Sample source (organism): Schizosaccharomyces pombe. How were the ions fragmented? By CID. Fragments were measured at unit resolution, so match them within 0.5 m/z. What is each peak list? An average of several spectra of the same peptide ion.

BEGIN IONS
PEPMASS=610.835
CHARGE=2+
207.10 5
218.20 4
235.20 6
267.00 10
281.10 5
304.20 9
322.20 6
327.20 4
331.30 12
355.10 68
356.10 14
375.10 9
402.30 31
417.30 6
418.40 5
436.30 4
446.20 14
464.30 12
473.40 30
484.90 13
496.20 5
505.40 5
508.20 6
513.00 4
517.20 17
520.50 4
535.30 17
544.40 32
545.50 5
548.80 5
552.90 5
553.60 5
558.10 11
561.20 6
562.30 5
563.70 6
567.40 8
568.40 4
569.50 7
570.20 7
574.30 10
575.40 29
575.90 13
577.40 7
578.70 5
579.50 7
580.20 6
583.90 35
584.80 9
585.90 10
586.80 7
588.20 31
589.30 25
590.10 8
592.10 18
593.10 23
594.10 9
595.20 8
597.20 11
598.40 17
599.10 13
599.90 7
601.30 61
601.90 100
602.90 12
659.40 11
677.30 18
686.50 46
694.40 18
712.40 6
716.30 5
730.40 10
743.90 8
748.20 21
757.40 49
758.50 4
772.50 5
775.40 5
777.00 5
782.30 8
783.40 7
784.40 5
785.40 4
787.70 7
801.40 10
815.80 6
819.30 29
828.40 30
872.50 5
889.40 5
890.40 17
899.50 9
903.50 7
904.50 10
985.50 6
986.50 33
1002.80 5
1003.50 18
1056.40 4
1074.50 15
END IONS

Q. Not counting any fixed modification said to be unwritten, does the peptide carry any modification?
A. No.

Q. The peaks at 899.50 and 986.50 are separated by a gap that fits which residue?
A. Difference 87.00, in line with serine (S) (residue mass 87.03).

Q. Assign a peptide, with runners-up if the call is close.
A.
* YASAAAAAAAALAK | high

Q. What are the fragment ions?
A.
601.90: precursor-18^2+
757.40: y9
686.50: y8
986.50: y12
544.40: y6
588.20: b7-18
402.30: y4
473.40: y5
828.40: y10
819.30: b10
748.20: b9
677.30: b8
1003.50: b12
535.30: b6
598.40: y7-17
890.40: b11
517.20: b6-18
1074.50: b13
446.20: b5-18
464.30: b5
331.30: y3
659.40: b8-18
801.40: b10-18
730.40: b9-18
375.10: b4-18
304.20: b3-18
899.50: y11
235.20: b2
322.20: b3
985.50: b12-18
872.50: b11-18
545.50: y6 13C
207.10: a2
758.50: y9 13C
218.20: y2
436.30: a5